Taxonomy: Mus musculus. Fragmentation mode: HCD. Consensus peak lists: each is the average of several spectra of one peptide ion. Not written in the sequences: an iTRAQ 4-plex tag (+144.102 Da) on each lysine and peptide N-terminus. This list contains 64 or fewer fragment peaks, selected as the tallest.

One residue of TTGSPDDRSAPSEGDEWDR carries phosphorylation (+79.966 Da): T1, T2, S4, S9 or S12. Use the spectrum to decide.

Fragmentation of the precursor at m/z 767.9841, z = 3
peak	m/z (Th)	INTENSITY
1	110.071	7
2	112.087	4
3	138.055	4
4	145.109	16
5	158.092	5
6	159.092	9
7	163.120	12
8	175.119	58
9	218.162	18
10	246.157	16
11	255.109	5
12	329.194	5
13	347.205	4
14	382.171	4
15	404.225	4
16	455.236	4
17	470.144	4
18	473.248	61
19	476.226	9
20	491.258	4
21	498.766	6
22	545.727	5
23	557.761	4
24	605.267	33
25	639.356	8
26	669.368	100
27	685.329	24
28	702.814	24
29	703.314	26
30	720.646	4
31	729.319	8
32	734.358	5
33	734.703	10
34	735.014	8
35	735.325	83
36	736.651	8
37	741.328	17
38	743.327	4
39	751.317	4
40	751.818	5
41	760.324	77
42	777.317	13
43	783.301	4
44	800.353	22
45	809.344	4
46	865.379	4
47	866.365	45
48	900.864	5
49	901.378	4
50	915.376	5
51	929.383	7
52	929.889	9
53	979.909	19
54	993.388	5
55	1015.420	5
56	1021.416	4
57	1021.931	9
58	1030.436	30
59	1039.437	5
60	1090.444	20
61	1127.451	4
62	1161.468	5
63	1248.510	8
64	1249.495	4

Answer: S4 (TTGS[Phospho]PDDRSAPSEGDEWDR). When tested against b2+ at 347.205 and b3+ at 404.225, the placement at S4 holds and the placement at T2 does not. The ions b1+ at 246.157, b2+ at 347.205 and b3+ at 404.225 fit S4 and not T1. Fits S4, not S9: y12++ at 702.814, y13++ at 760.324 and y15++ at 866.365.

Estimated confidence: confident
Ions assigned:
| m/z | ion |
|---|---|
| 175.119 | y1+ |
| 476.226 | y3+ |
| 605.267 | y4+ |
| 777.317 | y6+ |
| 993.388 | y8+ |
| 1090.444 | y9+ |
| 545.727 | y9++ |
| 1161.468 | y10+ |
| 1248.510 | y11+ |
| 702.814 | y12++ |
| 760.324 | y13++ |
| 866.365 | y15++ |
| 246.157 | b1+ |
| 347.205 | b2+ |
| 404.225 | b3+ |
| 783.301 | b6+ |
| 158.092 | y1-NH3+ |
| 751.317 | y13-H2O++ |
| 751.818 | y13-NH3++ |
| 900.864 | y16-H3PO4++ |
| 929.383 | y17-H3PO4++ |
| 979.909 | y18-H3PO4++ |
| 329.194 | b2-H2O+ |
| 473.248 | b4-H3PO4+ |
| 685.329 | b6-H3PO4+ |
| 800.353 | b7-H3PO4+ |
| 557.761 | b10-H3PO4++ |
| 1015.420 | b18-H3PO4++ |
| 218.162 | a1+ |
| 735.325 | precursor-H3PO4+++ |
| 112.087 | imm(R-NH3) |
| 159.092 | imm(W) |
| 145.109 | tag ion |
| 703.314 | y12++ 13C |
| 901.378 | y16-H3PO4++ 13C |
| 929.889 | y17-H3PO4++ 13C |
| 1249.495 | y11+ 13C |